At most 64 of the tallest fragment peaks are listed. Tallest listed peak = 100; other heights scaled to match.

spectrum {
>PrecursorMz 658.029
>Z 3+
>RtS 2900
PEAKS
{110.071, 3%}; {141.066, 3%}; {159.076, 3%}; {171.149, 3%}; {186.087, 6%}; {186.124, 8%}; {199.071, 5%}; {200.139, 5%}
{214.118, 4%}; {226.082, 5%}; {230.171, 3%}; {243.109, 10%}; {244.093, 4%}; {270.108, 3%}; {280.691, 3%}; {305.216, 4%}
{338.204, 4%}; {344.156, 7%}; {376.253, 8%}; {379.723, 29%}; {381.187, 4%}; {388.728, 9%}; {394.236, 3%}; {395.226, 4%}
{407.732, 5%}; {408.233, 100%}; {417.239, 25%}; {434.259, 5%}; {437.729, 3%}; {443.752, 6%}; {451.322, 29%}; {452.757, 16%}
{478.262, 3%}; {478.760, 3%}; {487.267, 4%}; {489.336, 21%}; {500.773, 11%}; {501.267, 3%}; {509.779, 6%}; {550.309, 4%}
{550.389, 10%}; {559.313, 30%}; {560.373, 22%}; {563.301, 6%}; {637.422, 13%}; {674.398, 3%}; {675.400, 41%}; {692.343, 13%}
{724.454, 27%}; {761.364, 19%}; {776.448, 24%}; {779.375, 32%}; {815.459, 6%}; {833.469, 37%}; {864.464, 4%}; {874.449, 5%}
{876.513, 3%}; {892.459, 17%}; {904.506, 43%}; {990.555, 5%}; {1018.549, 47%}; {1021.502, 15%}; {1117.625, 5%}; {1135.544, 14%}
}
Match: [+304.2071]-EEESLENISSVK[+304.2071]
Reliability: 99%
Modified residues: a TMTpro tag on the N-terminus and a TMTpro tag on K12; Elemental formula: C72[13C]14H144N16[15N]4O31; Cleavages seen: 11 of 11; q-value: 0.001; Protein match: Rab3 GTPase-activating protein catalytic subunit (RAB3GAP1, Q15042); Neutral mass: 1971.065 Da
Ions assigned: {"779.375": "b4", "451.322": "y1", "724.454": "y4", "761.364": "b4-18", "892.459": "b5", "1021.502": "b6", "1135.544": "b7", "692.343": "b3", "637.422": "y3", "550.389": "y2", "563.301": "b2", "874.449": "b5-18", "434.259": "b1", "305.216": "whole tag", "864.464": "a5"}

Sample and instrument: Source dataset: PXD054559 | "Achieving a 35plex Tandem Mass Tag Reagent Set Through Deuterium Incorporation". organism=Homo sapiens. Conditions of this sample: material: cells. The peptides come from proteins digested with trypsin. Fragmentation | HCD.